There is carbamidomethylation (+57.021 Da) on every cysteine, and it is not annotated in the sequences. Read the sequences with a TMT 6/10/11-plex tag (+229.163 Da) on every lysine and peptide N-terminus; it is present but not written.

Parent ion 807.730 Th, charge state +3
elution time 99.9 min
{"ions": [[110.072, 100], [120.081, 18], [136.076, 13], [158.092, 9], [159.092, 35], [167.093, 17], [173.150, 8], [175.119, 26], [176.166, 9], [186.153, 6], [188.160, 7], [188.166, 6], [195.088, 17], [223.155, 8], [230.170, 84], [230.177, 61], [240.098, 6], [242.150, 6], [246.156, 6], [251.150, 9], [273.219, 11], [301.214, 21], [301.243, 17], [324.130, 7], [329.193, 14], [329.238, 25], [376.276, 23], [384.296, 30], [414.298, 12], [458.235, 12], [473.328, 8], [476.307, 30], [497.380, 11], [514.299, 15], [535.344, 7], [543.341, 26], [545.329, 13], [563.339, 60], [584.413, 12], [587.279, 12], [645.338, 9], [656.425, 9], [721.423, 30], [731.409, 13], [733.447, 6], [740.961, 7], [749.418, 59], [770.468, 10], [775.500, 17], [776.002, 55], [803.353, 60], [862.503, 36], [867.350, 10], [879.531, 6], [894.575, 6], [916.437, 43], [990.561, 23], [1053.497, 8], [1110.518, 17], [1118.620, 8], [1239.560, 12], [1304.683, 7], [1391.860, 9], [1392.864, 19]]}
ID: VFSWLQQEGHLSEEEM(ox)AR 99%
Chemical formula: C103[13C]4H162N27[15N]O34S
Calculated monoisotopic mass: 2420.1633 Da
Backbone bonds with an ion: 11 of 17
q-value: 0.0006
Order not fixed by the main ion series: E8-G9, H10-L11, S12-M16
Assignments:
- 110.072: imm(H)
- 230.170: tag ion
- 803.353: y7-CH4SO
- 563.339: b3
- 749.418: b4
- 916.437: y8-CH4SO
- 862.503: b5
- 159.092: imm(W)
- 476.307: b2
- 721.423: a4
- 175.119: y1
- 329.238: b1
- 990.561: b6
- 120.081: imm(F)
- 301.243: a1
- 1110.518: y10-CH4SO
- 329.193: y3-CH4SO
- 731.409: b4-H2O
- 545.329: b3-H2O
- 587.279: y5-CH4SO
- 1239.560: y11-CH4SO
- 458.235: y4-CH4SO
- 867.350: y7
- 158.092: y1-NH3
- 1118.620: b7
- 1053.497: y9-CH4SO
- 1304.683: b9
- 324.130: EGH internal
- 535.344: a3
- 246.156: y2

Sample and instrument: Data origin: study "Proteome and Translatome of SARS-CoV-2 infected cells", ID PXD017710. Source species: Homo sapiens. The sample: run type: fraction series; material: cells; fraction: 7. The proteins had been digested by trypsin. Instrument: Q Exactive HF; fragmentation: HCD.